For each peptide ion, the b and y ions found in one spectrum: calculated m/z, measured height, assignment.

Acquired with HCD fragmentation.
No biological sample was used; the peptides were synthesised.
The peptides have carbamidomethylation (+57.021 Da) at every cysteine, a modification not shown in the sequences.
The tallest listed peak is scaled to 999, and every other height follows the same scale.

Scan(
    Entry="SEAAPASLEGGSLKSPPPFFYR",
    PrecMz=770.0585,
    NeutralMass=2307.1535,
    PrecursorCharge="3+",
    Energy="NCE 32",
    moz=[175.119, 217.082, 288.119, 338.182, 359.156, 365.190, 413.716, 456.209, 462.242, 485.251, 505.758, 632.319, 698.375, 726.885, 729.372, 791.407, 826.425, 847.949, 891.465, 912.462, 923.477, 926.983, 975.510, 1010.509, 1011.028, 1046.547, 1138.604, 1251.688, 1338.720, 1395.742, 1452.763, 1581.806, 1694.890, 1781.922],
    RelativeIntensity=[46, 911, 999, 31, 118, 12, 56, 6, 112, 28, 11, 11, 11, 47, 80, 69, 140, 53, 168, 9, 587, 119, 935, 382, 121, 124, 132, 61, 33, 41, 100, 55, 8, 10],
    ion=["y1", "b2", "b3", "y2", "b4", "y5²⁺", "y6²⁺", "b5", "y7²⁺", "y3", "y8²⁺", "y4", "y12²⁺", "y13²⁺", "y5", "y14²⁺", "y6", "y15²⁺", "y16²⁺", "b19²⁺", "y7", "y17²⁺", "y18²⁺", "y8", "y19²⁺", "y20²⁺", "y9", "y10", "y11", "y12", "y13", "y14", "y15", "y16"]
)

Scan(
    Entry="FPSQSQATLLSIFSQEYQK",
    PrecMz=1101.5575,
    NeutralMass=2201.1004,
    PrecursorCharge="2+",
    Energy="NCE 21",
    moz=[147.113, 245.128, 275.171, 438.235, 460.219, 547.251, 567.277, 675.310, 695.336, 746.347, 782.368, 847.394, 929.436, 960.479, 979.497, 1028.023, 1042.520, 1073.563, 1129.552, 1160.595, 1242.636, 1273.679, 1355.721, 1420.747, 1456.768, 1527.805, 1635.838, 1655.864, 1742.896, 1764.880, 1957.987],
    RelativeIntensity=[209, 87, 249, 273, 190, 122, 206, 186, 113, 279, 480, 239, 722, 418, 269, 156, 283, 872, 999, 99, 471, 267, 265, 124, 317, 240, 116, 143, 163, 81, 133],
    ion=["y1", "b2", "y2", "y3", "b4", "b5", "y4", "b6", "y5", "b7", "y6", "b8", "y7", "b9", "y17²⁺", "y18²⁺", "y8", "b10", "y9", "b11", "y10", "b12", "y11", "b13", "y12", "y13", "b15", "y14", "y15", "b16", "y17"]
)

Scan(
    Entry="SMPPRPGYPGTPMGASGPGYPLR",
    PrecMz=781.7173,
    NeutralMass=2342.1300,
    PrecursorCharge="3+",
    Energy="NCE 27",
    moz=[175.119, 219.080, 351.700, 380.211, 385.256, 571.277, 601.803, 652.327, 702.393, 729.364, 749.352, 759.415, 792.869, 821.379, 846.447, 886.424, 917.484, 974.505, 1014.510, 1040.498, 1063.036, 1105.546, 1141.546, 1202.599, 1360.668, 1369.639],
    RelativeIntensity=[53, 144, 170, 56, 177, 52, 999, 52, 270, 164, 83, 381, 42, 46, 399, 190, 135, 472, 132, 53, 811, 208, 509, 434, 45, 49],
    ion=["y1", "b2", "y6²⁺", "y7²⁺", "y3", "b11²⁺", "y12²⁺", "y13²⁺", "y6", "y15²⁺", "b15²⁺", "y7", "b16²⁺", "b17²⁺", "y8", "b8", "y9", "y10", "y20²⁺", "b10", "y21²⁺", "y11", "b11", "y12", "y14", "b13"]
)

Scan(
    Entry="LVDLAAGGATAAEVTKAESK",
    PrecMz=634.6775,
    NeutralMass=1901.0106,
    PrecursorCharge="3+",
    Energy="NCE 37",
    moz=[147.113, 213.160, 234.145, 328.187, 363.187, 381.721, 434.225, 441.271, 446.243, 481.761, 512.308, 517.280, 562.320, 567.804, 583.345, 603.322, 631.833, 660.344, 663.367, 695.862, 697.388, 731.381, 762.436, 891.478, 940.510, 962.515, 1033.552, 1134.600, 1205.637, 1262.659, 1319.680, 1390.717, 1461.754],
    RelativeIntensity=[127, 513, 352, 999, 79, 13, 293, 42, 10, 56, 38, 84, 209, 96, 8, 34, 60, 153, 410, 135, 10, 94, 271, 285, 13, 449, 313, 255, 57, 70, 166, 63, 21],
    ion=["y1", "b2", "y2", "b3", "y3", "y7²⁺", "y4", "b4", "y8²⁺", "y9²⁺", "b5", "y10²⁺", "y5", "y11²⁺", "b6", "y12²⁺", "y13²⁺", "y14²⁺", "y6", "y15²⁺", "b8", "y16²⁺", "y7", "y8", "b11", "y9", "y10", "y11", "y12", "y13", "y14", "y15", "y16"]
)

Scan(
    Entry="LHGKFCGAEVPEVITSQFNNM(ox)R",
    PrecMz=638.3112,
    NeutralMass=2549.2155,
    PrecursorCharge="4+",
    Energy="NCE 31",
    moz=[175.119, 251.150, 308.172, 322.154, 372.187, 413.187, 436.197, 500.737, 546.948, 550.271, 598.798, 663.319, 697.309, 712.853, 743.366, 769.395, 775.885, 825.367, 863.435, 871.424, 912.399, 1000.467, 1013.447, 1099.535, 1126.531],
    RelativeIntensity=[163, 222, 33, 40, 33, 37, 101, 146, 128, 451, 130, 999, 419, 741, 84, 140, 33, 168, 49, 52, 231, 61, 229, 264, 33],
    ion=["y1", "b2", "b3", "y2", "b6²⁺", "y6²⁺", "y3", "b9²⁺", "b15³⁺", "b10²⁺", "b11²⁺", "b12²⁺", "y5", "b13²⁺", "b6", "b14²⁺", "y13²⁺", "y6", "b16²⁺", "b8", "y7", "b9", "y8", "b10", "y9"]
)

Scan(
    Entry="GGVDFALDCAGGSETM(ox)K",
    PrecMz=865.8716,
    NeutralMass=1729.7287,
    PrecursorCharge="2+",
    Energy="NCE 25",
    moz=[147.113, 214.119, 294.148, 329.146, 395.196, 476.214, 524.238, 547.251, 592.750, 611.271, 628.268, 660.335, 668.292, 701.802, 725.313, 759.316, 775.362, 796.351, 808.850, 837.361, 935.393, 956.381, 1006.430, 1063.451, 1071.408, 1120.473, 1184.492, 1207.505, 1255.529, 1336.547, 1402.598, 1437.595, 1517.625, 1584.630],
    RelativeIntensity=[80, 96, 94, 294, 160, 252, 89, 397, 28, 108, 34, 283, 188, 133, 517, 66, 143, 292, 25, 25, 70, 430, 101, 48, 999, 149, 799, 19, 568, 25, 128, 19, 76, 17],
    ion=["y1", "b3", "y2", "b4", "y3", "b5", "y4", "b6", "y11²⁺", "y5", "y12²⁺", "b7", "y6", "y13²⁺", "y7", "y14²⁺", "b8", "y8", "y15²⁺", "y16²⁺", "b9", "y9", "b10", "b11", "y10", "b12", "y11", "b13", "y12", "b14", "y13", "b15", "y14", "b16"]
)

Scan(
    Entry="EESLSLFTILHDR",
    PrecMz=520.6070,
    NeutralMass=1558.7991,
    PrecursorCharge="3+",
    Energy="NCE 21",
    moz=[175.119, 214.106, 259.092, 270.648, 290.146, 327.190, 346.124, 377.714, 427.205, 451.248, 459.209, 507.790, 540.289, 546.241, 551.306, 607.848, 651.364, 653.373, 659.325, 715.886, 754.421, 901.489, 1101.605],
    RelativeIntensity=[10, 4, 42, 6, 12, 22, 6, 68, 40, 704, 3, 288, 52, 4, 999, 109, 382, 31, 6, 24, 31, 27, 6],
    ion=["y1", "y3²⁺", "b2", "y4²⁺", "y2", "y5²⁺", "b3", "y6²⁺", "y3", "y7²⁺", "b4", "y8²⁺", "y4", "b5", "y9²⁺", "y10²⁺", "y11²⁺", "y5", "b6", "y12²⁺", "y6", "y7", "y9"]
)

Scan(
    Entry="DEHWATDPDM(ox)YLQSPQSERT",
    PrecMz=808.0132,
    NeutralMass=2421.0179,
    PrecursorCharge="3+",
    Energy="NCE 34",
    moz=[120.066, 245.077, 276.167, 359.180, 382.136, 405.209, 492.241, 534.207, 568.215, 607.725, 620.300, 639.252, 717.353, 740.300, 804.385, 855.327, 932.443, 1045.527, 1067.406, 1208.591, 1214.442],
    RelativeIntensity=[118, 118, 160, 241, 533, 107, 261, 109, 250, 195, 160, 287, 977, 140, 999, 724, 826, 236, 215, 91, 197],
    ion=["y1", "b2", "y2", "y6²⁺", "b3", "y3", "y4", "b9²⁺", "b4", "b10²⁺", "y5", "b5", "y6", "b6", "y7", "b7", "y8", "y9", "b9", "y10", "b10"]
)

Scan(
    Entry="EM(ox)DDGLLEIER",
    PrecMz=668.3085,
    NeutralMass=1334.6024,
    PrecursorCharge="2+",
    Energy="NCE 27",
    moz=[175.119, 277.085, 304.162, 330.190, 392.112, 415.243, 417.246, 507.139, 530.269, 546.288, 564.161, 603.787, 659.372, 677.245, 772.456, 790.329, 829.478, 919.371, 944.505, 1032.455, 1059.532, 1161.498, 1206.567],
    RelativeIntensity=[126, 121, 275, 2, 19, 1, 431, 17, 5, 754, 10, 51, 999, 36, 151, 17, 391, 16, 177, 7, 448, 2, 3],
    ion=["y1", "b2", "y2", "y5²⁺", "b3", "y7²⁺", "y3", "b4", "y9²⁺", "y4", "b5", "y10²⁺", "y5", "b6", "y6", "b7", "y7", "b8", "y8", "b9", "y9", "b10", "y10"]
)

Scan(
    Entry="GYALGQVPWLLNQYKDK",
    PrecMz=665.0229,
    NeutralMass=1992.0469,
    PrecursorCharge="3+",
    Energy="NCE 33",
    moz=[147.113, 221.092, 262.140, 292.129, 390.235, 511.287, 553.298, 604.327, 652.854, 681.357, 702.388, 786.414, 794.928, 795.400, 851.470, 886.988, 908.484, 1021.568, 1207.647, 1304.700, 1403.768],
    RelativeIntensity=[130, 999, 155, 763, 84, 13, 119, 27, 766, 118, 132, 28, 119, 338, 55, 32, 281, 195, 98, 861, 23],
    ion=["y1", "b2", "y2", "b3", "y3", "y8²⁺", "y4", "y9²⁺", "y10²⁺", "y5", "y11²⁺", "b8", "y13²⁺", "y6", "y14²⁺", "y15²⁺", "y7", "y8", "y9", "y10", "y11"]
)

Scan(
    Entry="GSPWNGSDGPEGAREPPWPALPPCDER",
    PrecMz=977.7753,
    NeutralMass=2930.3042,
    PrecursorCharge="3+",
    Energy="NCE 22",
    moz=[145.061, 175.119, 242.114, 304.162, 387.166, 428.193, 527.753, 542.236, 599.257, 676.272, 717.845, 749.321, 773.325, 782.367, 801.316, 860.417, 886.409, 895.936, 939.414, 957.446, 1023.459, 1037.494, 1054.499, 1066.005, 1080.001, 1123.518, 1167.034, 1195.545, 1252.567, 1345.606, 1434.683, 1497.635],
    RelativeIntensity=[35, 65, 55, 300, 200, 99, 399, 150, 34, 80, 530, 134, 999, 47, 111, 58, 120, 66, 394, 122, 52, 128, 713, 303, 186, 68, 77, 279, 199, 65, 69, 151],
    ion=["b2", "y1", "b3", "y2", "y6²⁺", "b4", "y9²⁺", "b5", "b6", "y5", "y12²⁺", "b15²⁺", "y6", "y13²⁺", "b8", "y14²⁺", "y7", "y15²⁺", "b18²⁺", "y8", "b20²⁺", "y18²⁺", "y9", "y19²⁺", "b21²⁺", "y20²⁺", "y21²⁺", "y22²⁺", "y23²⁺", "y24²⁺", "y12", "b15"]
)